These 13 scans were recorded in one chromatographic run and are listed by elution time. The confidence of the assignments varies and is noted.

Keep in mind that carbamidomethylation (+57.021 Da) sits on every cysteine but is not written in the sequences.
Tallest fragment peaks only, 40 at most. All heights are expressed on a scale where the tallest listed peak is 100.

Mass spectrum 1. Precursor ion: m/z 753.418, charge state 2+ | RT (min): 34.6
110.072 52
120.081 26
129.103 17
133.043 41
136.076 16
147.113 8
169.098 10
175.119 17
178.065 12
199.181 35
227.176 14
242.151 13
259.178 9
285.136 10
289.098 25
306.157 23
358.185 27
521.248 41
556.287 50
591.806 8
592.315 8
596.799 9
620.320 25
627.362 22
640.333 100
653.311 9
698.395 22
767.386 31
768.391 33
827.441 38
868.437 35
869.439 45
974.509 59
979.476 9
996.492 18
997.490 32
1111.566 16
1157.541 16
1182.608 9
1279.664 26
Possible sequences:
- IIPAHFEAPINAGR	0.99
Formula: C69H108N20O18
Calculated mass: 1504.8150 Da
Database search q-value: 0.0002
Order taken from the database: P9-G13
Annotated peaks: {"175.119": "y1", "627.362": "y6", "698.395": "y7", "827.441": "y8", "974.509": "y9", "1111.566": "y10", "556.287": "y10²⁺", "1182.608": "y11", "591.806": "y11²⁺", "1279.664": "y12", "640.333": "y12²⁺", "227.176": "b2", "199.181": "a2", "169.098": "PA internal", "285.136": "HF internal", "306.157": "PAH internal", "653.311": "PAHFEA internal", "110.072": "Imm-H", "120.081": "Imm-F"}

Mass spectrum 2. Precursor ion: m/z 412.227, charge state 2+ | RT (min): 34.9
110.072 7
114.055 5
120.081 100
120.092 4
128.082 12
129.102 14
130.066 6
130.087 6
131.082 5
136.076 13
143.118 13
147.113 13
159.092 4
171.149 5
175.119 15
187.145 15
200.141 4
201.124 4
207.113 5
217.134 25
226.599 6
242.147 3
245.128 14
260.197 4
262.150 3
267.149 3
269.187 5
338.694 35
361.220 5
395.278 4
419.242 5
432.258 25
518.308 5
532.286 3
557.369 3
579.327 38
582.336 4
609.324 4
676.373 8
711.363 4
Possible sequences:
- FPFAVSR	0.99
Formula: C40H58N10O9
Calculated mass: 822.4388 Da
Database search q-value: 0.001
Order taken from the database: none
Annotated peaks: {"175.119": "y1", "262.150": "y2", "361.220": "y3", "432.258": "y4", "579.327": "y5", "676.373": "y6", "338.694": "y6²⁺", "245.128": "b2", "217.134": "a2", "120.081": "Imm-F"}

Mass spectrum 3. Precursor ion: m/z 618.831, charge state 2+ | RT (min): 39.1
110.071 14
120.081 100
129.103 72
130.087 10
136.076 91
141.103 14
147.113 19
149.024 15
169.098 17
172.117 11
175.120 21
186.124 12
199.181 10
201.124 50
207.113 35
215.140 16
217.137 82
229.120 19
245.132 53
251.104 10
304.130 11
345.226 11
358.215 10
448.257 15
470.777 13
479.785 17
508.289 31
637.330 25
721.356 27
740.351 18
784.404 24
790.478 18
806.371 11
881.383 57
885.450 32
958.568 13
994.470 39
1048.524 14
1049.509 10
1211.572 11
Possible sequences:
- YDPATGLLTGTK	0.90
Formula: C55H89N13O19
Calculated mass: 1235.6398 Da
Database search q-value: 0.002
Order taken from the database: Y1-D2, P3-A4, T5-T11
Annotated peaks: {"147.113": "y1", "790.478": "y8", "958.568": "y10", "479.785": "y10²⁺", "129.103": "y1-H2O", "130.087": "y1-NH3", "470.777": "y10-H2O²⁺", "251.104": "a2", "136.076": "Imm-Y"}

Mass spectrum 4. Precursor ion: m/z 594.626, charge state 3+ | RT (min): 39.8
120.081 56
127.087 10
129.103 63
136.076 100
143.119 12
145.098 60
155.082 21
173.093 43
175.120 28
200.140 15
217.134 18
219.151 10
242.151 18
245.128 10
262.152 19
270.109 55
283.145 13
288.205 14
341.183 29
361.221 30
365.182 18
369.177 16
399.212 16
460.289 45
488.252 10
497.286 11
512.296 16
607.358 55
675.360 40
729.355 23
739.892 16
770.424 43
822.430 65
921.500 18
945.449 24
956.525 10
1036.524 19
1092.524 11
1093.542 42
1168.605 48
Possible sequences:
- EKYFMPGLSPEDAAAR	0.60
Annotated peaks: {"175.120": "y1", "729.355": "y7", "365.182": "y7²⁺", "120.081": "Imm-F", "136.076": "Imm-Y"}

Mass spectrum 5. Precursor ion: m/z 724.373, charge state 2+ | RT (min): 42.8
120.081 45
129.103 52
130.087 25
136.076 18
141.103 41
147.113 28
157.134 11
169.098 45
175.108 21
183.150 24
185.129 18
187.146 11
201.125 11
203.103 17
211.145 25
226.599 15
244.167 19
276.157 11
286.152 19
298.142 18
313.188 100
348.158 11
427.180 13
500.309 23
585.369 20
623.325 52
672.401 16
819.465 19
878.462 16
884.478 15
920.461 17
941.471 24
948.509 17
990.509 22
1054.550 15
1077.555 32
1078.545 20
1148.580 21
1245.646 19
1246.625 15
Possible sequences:
- TTPAEEFSPLVEK	0.99
Formula: C65H102N14O23
Calculated mass: 1446.7242 Da
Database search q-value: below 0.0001
Order taken from the database: P9-V11
Annotated peaks: {"147.113": "y1", "276.157": "y2", "585.369": "y5", "672.401": "y6", "819.465": "y7", "948.509": "y8", "1077.555": "y9", "1148.580": "y10", "1245.646": "y11", "623.325": "y11²⁺", "203.103": "b2", "129.103": "y1-H2O", "130.087": "y1-NH3", "175.108": "a2", "298.142": "PAE internal", "120.081": "Imm-F"}

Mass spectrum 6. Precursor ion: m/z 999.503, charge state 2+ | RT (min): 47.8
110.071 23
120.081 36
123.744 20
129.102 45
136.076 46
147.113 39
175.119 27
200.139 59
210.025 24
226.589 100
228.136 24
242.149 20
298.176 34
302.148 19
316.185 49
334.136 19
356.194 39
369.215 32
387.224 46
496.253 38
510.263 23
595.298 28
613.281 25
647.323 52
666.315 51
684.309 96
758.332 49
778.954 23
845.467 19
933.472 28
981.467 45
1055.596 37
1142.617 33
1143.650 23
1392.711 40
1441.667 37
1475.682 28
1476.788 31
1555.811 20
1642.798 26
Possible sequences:
- NLQSYSYSPIVVHFESK	0.99
Formula: C92H136N22O28
Calculated mass: 1996.9894 Da
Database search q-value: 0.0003
Order taken from the database: N1-L2, S4-Y5, S6-Y7, P9-I10, F14-S16
Annotated peaks: {"147.113": "y1", "510.263": "y4", "647.323": "y5", "845.467": "y7", "1055.596": "y9", "1142.617": "y10", "1392.711": "y12", "1642.798": "y14", "228.136": "b2", "356.194": "b3", "129.102": "y1-H2O", "933.472": "y16-H2O²⁺", "200.139": "a2", "298.176": "SPI internal", "110.071": "Imm-H", "120.081": "Imm-F", "136.076": "Imm-Y"}

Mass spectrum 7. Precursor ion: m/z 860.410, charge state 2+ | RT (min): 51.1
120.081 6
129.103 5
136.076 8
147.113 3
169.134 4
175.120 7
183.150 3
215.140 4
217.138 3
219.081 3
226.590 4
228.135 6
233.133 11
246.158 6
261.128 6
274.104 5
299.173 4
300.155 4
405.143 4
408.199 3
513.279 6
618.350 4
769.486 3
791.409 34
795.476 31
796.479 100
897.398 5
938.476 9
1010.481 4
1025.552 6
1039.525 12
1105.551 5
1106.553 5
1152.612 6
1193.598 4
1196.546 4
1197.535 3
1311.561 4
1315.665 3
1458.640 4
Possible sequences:
- MSGEYLTFPGGGTQFK	0.99
Formula: C78H114N18O24S
Calculated mass: 1718.7974 Da
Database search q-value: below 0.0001
Order taken from the database: M1-S2, G3-E4, P9-G12, T13-F15
Annotated peaks: {"147.113": "y1", "791.409": "y8", "938.476": "y9", "1039.525": "y10", "1152.612": "y11", "1315.665": "y12", "219.081": "b2", "405.143": "b4", "1197.535": "b12", "129.103": "y1-H2O", "274.104": "SGE internal", "120.081": "Imm-F", "136.076": "Imm-Y"}

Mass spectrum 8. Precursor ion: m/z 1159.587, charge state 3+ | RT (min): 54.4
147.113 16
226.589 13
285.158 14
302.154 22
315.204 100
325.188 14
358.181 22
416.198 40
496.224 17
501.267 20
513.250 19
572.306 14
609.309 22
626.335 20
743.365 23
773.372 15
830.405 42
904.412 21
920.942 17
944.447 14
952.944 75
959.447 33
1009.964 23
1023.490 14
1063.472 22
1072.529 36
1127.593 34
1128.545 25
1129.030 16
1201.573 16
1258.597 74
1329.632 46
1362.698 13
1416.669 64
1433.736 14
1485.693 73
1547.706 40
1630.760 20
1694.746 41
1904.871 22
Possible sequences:
- RSAEYM[Oxidation]THAPLGSLNSVGGVATEINAVNYVSPR	0.60
Annotated peaks: {"1362.698": "y12", "1433.736": "y13", "1063.472": "b9", "944.447": "b18²⁺", "501.267": "y9-H2O²⁺"}

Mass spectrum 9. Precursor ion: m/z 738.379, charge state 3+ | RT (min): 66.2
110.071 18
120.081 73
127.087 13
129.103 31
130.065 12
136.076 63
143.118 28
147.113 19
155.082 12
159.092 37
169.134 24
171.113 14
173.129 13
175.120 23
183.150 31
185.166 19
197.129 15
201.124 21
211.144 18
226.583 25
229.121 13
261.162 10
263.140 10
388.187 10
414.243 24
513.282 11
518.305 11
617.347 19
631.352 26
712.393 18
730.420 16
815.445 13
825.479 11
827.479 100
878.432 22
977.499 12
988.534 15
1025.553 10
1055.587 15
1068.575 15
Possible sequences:
- GLMSDPQGQMIDLPIQSNLR	0.90
Formula: C93H157N27O31S2
Calculated mass: 2212.0980 Da
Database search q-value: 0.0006
Order taken from the database: G1-L2, M3-I11, D12-L13, Q16-L19
Annotated peaks: {"175.120": "y1", "617.347": "y5", "730.420": "y6", "827.479": "y7", "414.243": "y7²⁺", "1055.587": "y9", "171.113": "b2", "143.118": "a2"}

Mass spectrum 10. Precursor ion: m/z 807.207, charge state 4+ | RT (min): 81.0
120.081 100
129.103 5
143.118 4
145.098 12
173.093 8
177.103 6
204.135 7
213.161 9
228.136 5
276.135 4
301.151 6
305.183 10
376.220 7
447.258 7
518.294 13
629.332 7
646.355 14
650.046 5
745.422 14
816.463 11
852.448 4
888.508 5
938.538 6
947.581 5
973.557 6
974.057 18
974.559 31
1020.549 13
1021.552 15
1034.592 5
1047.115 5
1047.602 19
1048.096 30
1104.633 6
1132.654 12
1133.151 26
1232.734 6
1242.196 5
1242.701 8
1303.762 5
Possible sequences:
- TAQLQLAEIKHARLAMVAFLGFAVQAAATGK	0.90
Formula: C146H241N41O39S
Calculated mass: 3224.7856 Da
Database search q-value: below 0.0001
Order taken from the database: T1-A2, L4-M16, V17-A18, F19-L20, G21-F22, G30-K31
Annotated peaks: {"204.135": "y2", "305.183": "y3", "376.220": "y4", "447.258": "y5", "518.294": "y6", "646.355": "y7", "745.422": "y8", "816.463": "y9", "1020.549": "y11", "173.093": "b2", "301.151": "b3", "888.508": "b16²⁺", "973.557": "b18²⁺", "129.103": "y1-H2O", "629.332": "y7-NH3", "1242.196": "y24-NH3²⁺", "145.098": "a2", "228.136": "VQ internal", "276.135": "GFA internal", "120.081": "Imm-F", "1021.552": "y11 isotope", "1242.701": "y24-NH3²⁺ isotope"}

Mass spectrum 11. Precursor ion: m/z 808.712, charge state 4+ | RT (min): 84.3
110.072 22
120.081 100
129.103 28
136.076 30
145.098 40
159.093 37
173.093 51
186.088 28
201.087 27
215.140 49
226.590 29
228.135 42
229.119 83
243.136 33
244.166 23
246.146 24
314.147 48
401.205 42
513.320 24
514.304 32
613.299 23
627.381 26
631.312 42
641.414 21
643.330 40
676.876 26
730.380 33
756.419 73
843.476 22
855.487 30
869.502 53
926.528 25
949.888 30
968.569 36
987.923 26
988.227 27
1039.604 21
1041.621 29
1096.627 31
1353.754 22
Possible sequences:
- TAVNPLLRGVEVGLAHGFFLVGPFVKAGPLR	0.60
Annotated peaks: {"513.320": "y5", "641.414": "y6", "1041.621": "y10", "627.381": "y12²⁺", "173.093": "b2", "949.888": "b28³⁺", "145.098": "a2", "244.166": "a3", "110.072": "Imm-H", "120.081": "Imm-F"}

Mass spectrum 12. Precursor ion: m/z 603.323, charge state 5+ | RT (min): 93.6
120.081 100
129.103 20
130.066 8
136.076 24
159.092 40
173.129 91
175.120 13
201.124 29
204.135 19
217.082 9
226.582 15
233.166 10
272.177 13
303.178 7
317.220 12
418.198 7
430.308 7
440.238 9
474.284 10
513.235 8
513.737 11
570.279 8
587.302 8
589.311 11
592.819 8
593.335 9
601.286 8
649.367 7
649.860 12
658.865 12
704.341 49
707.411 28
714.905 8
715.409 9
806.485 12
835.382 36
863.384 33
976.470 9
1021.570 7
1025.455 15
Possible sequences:
- KVFSAHFGQLSIIFLWLSGMYFHGAR	0.60
Annotated peaks: {"175.120": "y1", "303.178": "y3", "440.238": "y4", "587.302": "y5", "1025.455": "y9", "513.235": "y9²⁺", "714.905": "b13²⁺", "570.279": "y5-NH3", "592.819": "b11-H2O²⁺", "649.367": "b12-H2O²⁺", "649.860": "b12-NH3²⁺", "120.081": "Imm-F", "136.076": "Imm-Y", "159.092": "Imm-W", "715.409": "b13²⁺ isotope"}
Probably mixed in: DEKDLFDIMDDWLR/3 at m/z 604.28, with y3 474.284, y4 589.311, b5 601.286, y5 704.341, y6 835.382, b7 863.384, b8 976.470

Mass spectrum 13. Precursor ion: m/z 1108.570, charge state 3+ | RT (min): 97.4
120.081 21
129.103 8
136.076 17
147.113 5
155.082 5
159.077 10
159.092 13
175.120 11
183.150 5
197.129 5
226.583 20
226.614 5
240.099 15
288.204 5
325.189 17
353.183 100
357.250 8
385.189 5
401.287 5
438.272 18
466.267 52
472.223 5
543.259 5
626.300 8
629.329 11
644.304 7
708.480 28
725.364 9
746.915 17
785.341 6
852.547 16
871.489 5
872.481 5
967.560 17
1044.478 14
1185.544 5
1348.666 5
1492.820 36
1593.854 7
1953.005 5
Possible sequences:
- [Gln->pyro-Glu]-QQLLYPTWSATVEETTPGGSNIDGSPPLLIR	0.90
Formula: C149H231N37O49
Calculated mass: 3322.6721 Da
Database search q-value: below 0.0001
Order taken from the database: Q1-Q2, P6-V12, E13-T15, P17-I22, G24-S25, P26-L28
Annotated peaks: {"175.120": "y1", "288.204": "y2", "401.287": "y3", "708.480": "y6", "852.547": "y8", "967.560": "y9", "1492.820": "y15", "746.915": "y15²⁺", "1593.854": "y16", "1953.005": "y19", "240.099": "b2", "353.183": "b3", "466.267": "b4", "629.329": "b5", "325.189": "a3", "438.272": "a4", "155.082": "PG internal", "159.077": "SA internal", "385.189": "PTW internal", "472.223": "PTWS internal", "543.259": "PTWSA internal", "644.304": "PTWSAT internal", "136.076": "Imm-Y", "159.092": "Imm-W"}

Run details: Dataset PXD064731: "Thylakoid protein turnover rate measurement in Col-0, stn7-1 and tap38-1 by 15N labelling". Organism: Arabidopsis thaliana. The sample: strain: Col-0; genotype: wild type; treatment: 15N metabolic labelling. The sample was digested using trypsin. Acquisition: HCD on Orbitrap Exploris 240.